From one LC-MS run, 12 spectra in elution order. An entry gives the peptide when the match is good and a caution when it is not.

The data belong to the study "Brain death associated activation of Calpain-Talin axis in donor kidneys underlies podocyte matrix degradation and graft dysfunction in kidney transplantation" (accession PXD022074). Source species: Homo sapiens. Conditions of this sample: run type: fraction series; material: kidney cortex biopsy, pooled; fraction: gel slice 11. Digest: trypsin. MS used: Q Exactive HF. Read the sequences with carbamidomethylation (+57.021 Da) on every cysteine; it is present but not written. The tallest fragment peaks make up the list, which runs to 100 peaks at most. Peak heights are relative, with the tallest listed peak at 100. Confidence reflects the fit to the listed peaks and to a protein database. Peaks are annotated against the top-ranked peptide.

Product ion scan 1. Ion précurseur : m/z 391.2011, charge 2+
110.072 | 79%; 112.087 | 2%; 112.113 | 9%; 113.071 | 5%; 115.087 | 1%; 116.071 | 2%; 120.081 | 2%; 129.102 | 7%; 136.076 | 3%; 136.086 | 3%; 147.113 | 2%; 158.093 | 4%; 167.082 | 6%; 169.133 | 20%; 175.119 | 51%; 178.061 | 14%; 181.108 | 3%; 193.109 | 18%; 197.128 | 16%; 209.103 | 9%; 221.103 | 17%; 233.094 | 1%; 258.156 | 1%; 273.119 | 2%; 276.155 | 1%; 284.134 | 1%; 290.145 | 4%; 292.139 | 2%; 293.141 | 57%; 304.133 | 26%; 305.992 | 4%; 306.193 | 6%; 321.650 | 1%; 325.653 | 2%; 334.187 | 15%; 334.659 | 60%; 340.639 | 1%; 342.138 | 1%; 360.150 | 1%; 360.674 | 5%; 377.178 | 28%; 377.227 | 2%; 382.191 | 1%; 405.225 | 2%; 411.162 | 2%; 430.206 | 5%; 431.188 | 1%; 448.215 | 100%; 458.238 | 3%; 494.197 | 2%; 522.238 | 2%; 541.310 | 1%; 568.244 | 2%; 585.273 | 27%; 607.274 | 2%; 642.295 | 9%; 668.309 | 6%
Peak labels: y1 at 175.12, y2 at 290.15, y3 at 377.18, y4 at 448.22, y5 at 585.27, y5++ at 293.14, y6 at 642.30, y6++ at 321.65, b2 at 197.13, b3 at 334.19, b4 at 405.23, y1-NH3 at 158.09, y2-NH3 at 273.12, y3-NH3 at 360.15, y4-H2O at 430.21, y4-NH3 at 431.19, y5-NH3 at 568.24, y5-H2O++ at 284.13, a1 at 112.11, a2 at 169.13, a3 at 306.19, a4 at 377.23, internal HA-CO at 181.11, internal HA at 209.10, internal HASD at 411.16, imm. H at 110.07, imm. R-NH3 at 112.09
Leading candidate: (+26)-LGHASDR (fairly high)
Precursor error: -0.3 ppm | Bond coverage: 6 of 6

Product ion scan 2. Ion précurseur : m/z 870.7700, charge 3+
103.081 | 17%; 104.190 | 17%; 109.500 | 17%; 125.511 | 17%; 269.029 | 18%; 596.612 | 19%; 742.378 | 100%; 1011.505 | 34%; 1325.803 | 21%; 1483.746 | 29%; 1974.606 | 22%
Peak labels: y15 at 1483.75, y15++ at 742.38, y20++ at 1011.51
Leading candidate: ATASEQPLAQEPPASGGSPATTKEQR picked at isotope +1 (low)

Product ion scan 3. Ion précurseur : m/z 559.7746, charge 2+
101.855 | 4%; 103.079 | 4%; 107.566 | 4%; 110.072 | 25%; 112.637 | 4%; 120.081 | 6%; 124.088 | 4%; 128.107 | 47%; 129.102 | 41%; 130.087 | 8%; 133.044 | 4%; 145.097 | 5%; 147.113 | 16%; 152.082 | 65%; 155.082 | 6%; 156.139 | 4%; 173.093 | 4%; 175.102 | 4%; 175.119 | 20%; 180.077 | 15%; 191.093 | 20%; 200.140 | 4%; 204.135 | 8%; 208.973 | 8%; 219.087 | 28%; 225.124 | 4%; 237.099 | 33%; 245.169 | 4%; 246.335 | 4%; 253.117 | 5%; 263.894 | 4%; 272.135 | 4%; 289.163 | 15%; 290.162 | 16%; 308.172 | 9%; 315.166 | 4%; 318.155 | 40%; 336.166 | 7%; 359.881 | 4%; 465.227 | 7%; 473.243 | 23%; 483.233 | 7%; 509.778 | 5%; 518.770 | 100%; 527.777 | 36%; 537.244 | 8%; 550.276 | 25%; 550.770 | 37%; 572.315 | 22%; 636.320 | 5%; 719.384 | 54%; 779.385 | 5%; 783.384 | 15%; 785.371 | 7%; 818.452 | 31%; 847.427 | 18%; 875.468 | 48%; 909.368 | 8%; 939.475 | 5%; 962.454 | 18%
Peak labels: y1 at 175.12, y5 at 537.24, y6 at 636.32, y7 at 783.38, y9 at 939.48, b1 at 180.08, b2 at 237.10, b3 at 336.17, b4 at 483.23, y6-CH4SO at 572.32, y7-CH4SO at 719.38, y8-CH4SO at 818.45, b2-H2O at 219.09, b3-H2O at 318.16, b4-H2O at 465.23, b8-H2O at 779.39, a1 at 152.08, a3 at 308.17, parent-CH4SO++ at 527.78, parent-H2O++ at 550.77, internal VGSA at 315.17, imm. H at 110.07, imm. F at 120.08
Leading candidate: (ac)-HGVFVGSAM(ox)R (medium)

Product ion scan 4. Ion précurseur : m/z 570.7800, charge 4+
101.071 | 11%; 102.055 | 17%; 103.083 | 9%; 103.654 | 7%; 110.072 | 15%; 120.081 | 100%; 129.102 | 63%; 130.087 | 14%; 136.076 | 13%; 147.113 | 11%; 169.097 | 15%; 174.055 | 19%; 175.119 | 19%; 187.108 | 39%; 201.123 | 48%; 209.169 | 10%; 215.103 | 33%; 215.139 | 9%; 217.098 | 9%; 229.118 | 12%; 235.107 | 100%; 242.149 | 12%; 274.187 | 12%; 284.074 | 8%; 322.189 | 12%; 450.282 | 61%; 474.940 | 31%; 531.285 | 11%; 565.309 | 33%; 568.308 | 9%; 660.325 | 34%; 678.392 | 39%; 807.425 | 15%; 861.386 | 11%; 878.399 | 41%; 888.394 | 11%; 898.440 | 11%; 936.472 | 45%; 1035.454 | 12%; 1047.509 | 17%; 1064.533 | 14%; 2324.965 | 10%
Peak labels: y1 at 147.11, y3 at 450.28, y4 at 565.31, y5 at 678.39, y6 at 807.43, y7 at 936.47, y8 at 1064.53, b2 at 215.10, b7 at 888.39, y1-H2O at 129.10, y1-NH3 at 130.09, y8-NH3 at 1047.51, a2 at 187.11, internal SL at 201.12, internal DL at 229.12, internal LQ at 242.15, imm. Q at 101.07, imm. E at 102.06, imm. F at 120.08
Leading candidate: VDLEN(deam)RCQSLQEELDFRK (low) / VDLENRCQSLQEELDFRK picked at isotope +1 (very low) / VDLENRCQ(deam)SLQEELDFRK (very low)
Deamidation and a 13C precursor both add about 1 Da.

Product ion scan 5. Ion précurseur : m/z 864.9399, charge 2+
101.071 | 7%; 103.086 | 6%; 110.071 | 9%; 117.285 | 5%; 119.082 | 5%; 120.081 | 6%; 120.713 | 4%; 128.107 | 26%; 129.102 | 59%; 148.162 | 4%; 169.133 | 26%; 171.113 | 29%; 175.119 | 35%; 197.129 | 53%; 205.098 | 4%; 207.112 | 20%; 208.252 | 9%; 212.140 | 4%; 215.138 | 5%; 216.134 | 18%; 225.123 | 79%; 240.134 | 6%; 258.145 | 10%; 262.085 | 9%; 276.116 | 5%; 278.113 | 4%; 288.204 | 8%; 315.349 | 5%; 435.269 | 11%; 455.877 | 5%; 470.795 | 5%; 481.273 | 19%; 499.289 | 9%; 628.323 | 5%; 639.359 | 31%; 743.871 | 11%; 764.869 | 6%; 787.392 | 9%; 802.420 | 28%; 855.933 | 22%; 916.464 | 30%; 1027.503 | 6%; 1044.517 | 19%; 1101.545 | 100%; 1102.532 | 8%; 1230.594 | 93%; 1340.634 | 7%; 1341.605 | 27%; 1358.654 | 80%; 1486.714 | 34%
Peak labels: nothing assigned
Leading candidate: no peptide assigned

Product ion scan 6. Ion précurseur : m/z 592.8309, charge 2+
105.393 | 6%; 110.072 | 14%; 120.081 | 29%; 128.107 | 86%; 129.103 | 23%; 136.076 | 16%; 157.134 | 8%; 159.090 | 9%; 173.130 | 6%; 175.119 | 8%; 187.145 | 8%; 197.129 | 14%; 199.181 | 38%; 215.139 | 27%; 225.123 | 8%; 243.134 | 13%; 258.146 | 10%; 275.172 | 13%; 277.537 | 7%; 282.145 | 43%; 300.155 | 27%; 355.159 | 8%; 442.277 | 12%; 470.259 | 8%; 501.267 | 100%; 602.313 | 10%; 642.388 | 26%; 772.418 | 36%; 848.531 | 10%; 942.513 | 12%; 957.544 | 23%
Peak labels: y2 at 275.17, y4 at 501.27, y5 at 602.31, y7 at 772.42, b2 at 243.13, b3 at 300.16, b5 at 470.26, y1-H2O at 129.10, y2-NH3 at 258.15, b2-H2O at 225.12, b3-H2O at 282.15, a1 at 128.11, a2 at 215.14, internal PEQ at 355.16
Leading candidate: (ac)-ISGLGLTPEQK (fairly high)
Formula: C52H89N13O18 | Precursor error: +2.0 ppm | Bond coverage: 7 of 10

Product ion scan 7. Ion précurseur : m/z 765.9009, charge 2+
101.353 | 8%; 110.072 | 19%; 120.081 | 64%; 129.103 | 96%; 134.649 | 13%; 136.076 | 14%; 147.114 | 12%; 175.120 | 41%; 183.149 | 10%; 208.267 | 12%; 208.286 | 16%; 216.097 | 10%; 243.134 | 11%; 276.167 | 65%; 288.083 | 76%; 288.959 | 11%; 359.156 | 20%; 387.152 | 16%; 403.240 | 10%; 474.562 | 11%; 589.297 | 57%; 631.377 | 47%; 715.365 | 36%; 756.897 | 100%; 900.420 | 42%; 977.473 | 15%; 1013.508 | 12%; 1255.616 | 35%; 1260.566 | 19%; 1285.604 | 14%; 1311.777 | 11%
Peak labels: y1 at 175.12, y2 at 276.17, y5 at 631.38, y8 at 977.47, b7 at 900.42, b8 at 1013.51, parent-H2O++ at 756.90
Leading candidate: (ac)-LRLECADLLETR (very low)

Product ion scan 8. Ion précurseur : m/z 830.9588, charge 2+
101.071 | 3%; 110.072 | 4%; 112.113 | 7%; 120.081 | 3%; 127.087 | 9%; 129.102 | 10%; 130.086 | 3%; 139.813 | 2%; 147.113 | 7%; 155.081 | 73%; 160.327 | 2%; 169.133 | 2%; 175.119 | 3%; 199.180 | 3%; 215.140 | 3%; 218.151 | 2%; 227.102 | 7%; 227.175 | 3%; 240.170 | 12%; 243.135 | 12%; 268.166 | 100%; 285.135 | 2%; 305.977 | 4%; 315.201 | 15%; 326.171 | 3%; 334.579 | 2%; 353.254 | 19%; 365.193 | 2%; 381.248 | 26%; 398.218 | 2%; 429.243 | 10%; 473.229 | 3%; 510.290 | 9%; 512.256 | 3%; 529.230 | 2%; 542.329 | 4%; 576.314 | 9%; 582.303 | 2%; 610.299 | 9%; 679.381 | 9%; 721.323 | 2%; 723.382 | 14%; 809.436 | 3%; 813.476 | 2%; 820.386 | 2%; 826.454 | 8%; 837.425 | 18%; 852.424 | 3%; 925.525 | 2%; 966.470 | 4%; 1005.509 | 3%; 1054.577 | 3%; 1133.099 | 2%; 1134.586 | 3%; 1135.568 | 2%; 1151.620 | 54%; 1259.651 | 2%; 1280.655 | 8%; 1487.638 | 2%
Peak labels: y1 at 147.11, y2 at 218.15, y3 at 315.20, y4 at 429.24, y5 at 542.33, y6 at 679.38, y7 at 826.45, y8 at 925.53, y9 at 1054.58, y10 at 1151.62, y10++ at 576.31, y11 at 1280.66, b2 at 155.08, b3 at 268.17, b4 at 381.25, b5 at 510.29, y1-H2O at 129.10, y1-NH3 at 130.09, y7-NH3 at 809.44, y10-NH3 at 1134.59, a2 at 127.09, a3 at 240.17, a4 at 353.25, internal LL-CO at 199.18, internal LE-CO at 215.14, internal EP at 227.10, internal LL at 227.18, internal LE at 243.14, internal FH at 285.14, internal PEV at 326.17, internal HLN at 365.19, internal FHL at 398.22, internal PEVFH at 610.30, internal PEVFHL at 723.38, imm. H at 110.07, imm. F at 120.08
Leading candidate: (+26)-AGLLEPEVFHLNPAK (fairly high)
Precursor error: +2.8 ppm | Bond coverage: 13 of 14

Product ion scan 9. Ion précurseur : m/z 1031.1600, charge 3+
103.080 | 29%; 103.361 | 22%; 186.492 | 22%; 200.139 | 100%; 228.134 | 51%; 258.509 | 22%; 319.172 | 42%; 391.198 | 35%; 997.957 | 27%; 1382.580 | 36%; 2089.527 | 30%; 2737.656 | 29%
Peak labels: y3 at 319.17, y12 at 1382.58, b2 at 228.13, b3 at 391.20, a2 at 200.14
Leading candidate: NIYLMDTSGKVVTATLWGEDADKFDGSR picked at isotope +2 (low)

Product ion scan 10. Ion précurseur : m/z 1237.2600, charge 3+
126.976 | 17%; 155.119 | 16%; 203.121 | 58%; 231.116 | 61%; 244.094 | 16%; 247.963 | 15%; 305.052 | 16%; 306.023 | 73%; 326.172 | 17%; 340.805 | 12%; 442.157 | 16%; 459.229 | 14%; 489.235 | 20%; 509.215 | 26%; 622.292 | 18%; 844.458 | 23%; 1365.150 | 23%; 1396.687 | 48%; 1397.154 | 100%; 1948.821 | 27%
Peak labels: y4 at 509.22, y5 at 622.29, b2 at 231.12, b4 at 459.23, a2 at 203.12, internal PVE at 326.17, internal PVEY at 489.24
Leading candidate: VMIDNETLPVEYLGGKPLCM(ox)NQYYQILSSCR picked at isotope +2 (very low) / VMIDNETLPVEYLGGKPLCM(ox)N(deam)QYYQILSSCR picked at isotope +1 (very low)
Deamidation and a 13C precursor both add about 1 Da.

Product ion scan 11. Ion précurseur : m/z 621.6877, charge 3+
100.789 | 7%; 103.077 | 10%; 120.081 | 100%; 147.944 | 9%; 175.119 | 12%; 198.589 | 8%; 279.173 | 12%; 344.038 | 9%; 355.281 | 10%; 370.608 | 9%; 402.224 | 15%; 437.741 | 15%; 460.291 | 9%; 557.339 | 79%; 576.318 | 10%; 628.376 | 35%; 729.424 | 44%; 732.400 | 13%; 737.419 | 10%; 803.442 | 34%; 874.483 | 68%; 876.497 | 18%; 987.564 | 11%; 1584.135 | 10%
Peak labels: y1 at 175.12, y4 at 460.29, y5 at 557.34, y5++ at 279.17, y6 at 628.38, y7 at 729.42, y8 at 876.50, b5 at 576.32, b7 at 732.40, b8 at 803.44, b8++ at 402.22, b9 at 874.48, b9++ at 437.74, b10 at 987.56, imm. F at 120.08
Leading candidate: (+26)-VLAEHGVAALFTAPTAIR (fairly high)
Precursor error: -0.1 ppm | Bond coverage: 10 of 17

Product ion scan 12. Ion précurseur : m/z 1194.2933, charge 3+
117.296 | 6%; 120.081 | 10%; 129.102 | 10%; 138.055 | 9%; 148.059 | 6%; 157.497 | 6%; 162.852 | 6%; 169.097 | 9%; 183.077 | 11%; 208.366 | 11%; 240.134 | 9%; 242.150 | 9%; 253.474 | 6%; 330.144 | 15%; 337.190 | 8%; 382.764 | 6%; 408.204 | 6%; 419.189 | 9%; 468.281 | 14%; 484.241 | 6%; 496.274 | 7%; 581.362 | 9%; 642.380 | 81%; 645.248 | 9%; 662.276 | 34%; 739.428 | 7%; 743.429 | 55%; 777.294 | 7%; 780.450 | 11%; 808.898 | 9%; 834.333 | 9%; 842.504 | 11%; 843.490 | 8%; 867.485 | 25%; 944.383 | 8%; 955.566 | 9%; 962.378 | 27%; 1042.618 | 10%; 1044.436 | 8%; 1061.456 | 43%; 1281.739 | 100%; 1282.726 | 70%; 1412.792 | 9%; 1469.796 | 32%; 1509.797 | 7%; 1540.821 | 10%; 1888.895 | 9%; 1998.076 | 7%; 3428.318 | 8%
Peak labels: y6 at 642.38, y7 at 743.43, y8 at 842.50, y9 at 955.57, y10 at 1042.62, y13 at 1281.74, y14 at 1412.79, y15 at 1469.80, y16 at 1540.82, b4 at 419.19, b6 at 662.28, b7 at 777.29, b8 at 834.33, b9 at 962.38, b10 at 1061.46, y1-H2O at 129.10, b2-H2O at 183.08, b3-H2O at 330.14, b6-NH3 at 645.25, b9-H2O at 944.38, b10-NH3 at 1044.44, internal PA at 169.10, internal PAA at 240.13, internal LAG at 242.15, internal PGSLL at 468.28, internal PADVI at 496.27, internal PGSLLL at 581.36, imm. F at 120.08
Leading candidate: (ac)-ASFANEDGQVSPGSLLLAGAIAGMPAASLVTPADVIK (very low)